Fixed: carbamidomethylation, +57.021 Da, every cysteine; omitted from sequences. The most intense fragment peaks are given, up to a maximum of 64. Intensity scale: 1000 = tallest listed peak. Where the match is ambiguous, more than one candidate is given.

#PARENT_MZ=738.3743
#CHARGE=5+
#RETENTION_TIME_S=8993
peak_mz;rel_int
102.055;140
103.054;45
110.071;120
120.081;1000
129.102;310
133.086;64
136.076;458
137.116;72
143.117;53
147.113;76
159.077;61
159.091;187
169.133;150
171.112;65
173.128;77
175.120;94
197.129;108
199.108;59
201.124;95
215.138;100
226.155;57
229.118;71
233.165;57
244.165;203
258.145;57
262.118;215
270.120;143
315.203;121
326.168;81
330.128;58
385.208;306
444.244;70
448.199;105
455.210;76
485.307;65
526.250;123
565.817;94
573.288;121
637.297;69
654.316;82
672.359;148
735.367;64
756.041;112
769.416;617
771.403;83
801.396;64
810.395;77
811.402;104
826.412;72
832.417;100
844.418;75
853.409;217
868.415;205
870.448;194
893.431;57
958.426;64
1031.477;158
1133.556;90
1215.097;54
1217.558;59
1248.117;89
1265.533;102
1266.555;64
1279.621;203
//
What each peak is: 102.055 is imm. E | 120.081 is imm. F | 129.102 is y1-H2O | 136.076 is imm. Y | 147.113 is y1 | 159.077 is b2 | 169.133 is internal-PV-CO | 171.112 is internal-TP-CO | 197.129 is internal-PV | 199.108 is internal-TP | 201.124 is internal-VE-CO | 215.138 is internal-LT | 226.155 is y2-H2O | 229.118 is internal-VE | 244.165 is y2 | 258.145 is b3 | 315.203 is y3 | 330.128 is internal-EEA | 385.208 is y7++ | 444.244 is y4 | 455.210 is internal-PVEE | 485.307 is b5 | 526.250 is internal-PVEEA | 565.817 is y10++ | 573.288 is y5 | 672.359 is y6 | 756.041 is b21+++ | 769.416 is y7 | 810.395 is b22+++ | 853.409 is b23+++ | 870.448 is y8 | 1133.556 is b21++ | 1215.097 is b22++ | 1279.621 is b23++
Best candidate: TGVKVDKATFM[Oxidation]VGSYGPRPEEYEFLTPVEEAPK 90%
Calculated mass: 3686.8178 Da | Mass error: +4.7 ppm | Explained intensity: 67% | Bonds covered: 14 of 32 | Measured neutral mass: 3686.835 Da

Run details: The sample material stems from Homo sapiens. Experimental condition: material: breast tumour tissue (FFPE) spiked with super-SILAC mix. Cleavage enzyme: trypsin. MS2 fragmentation method: HCD.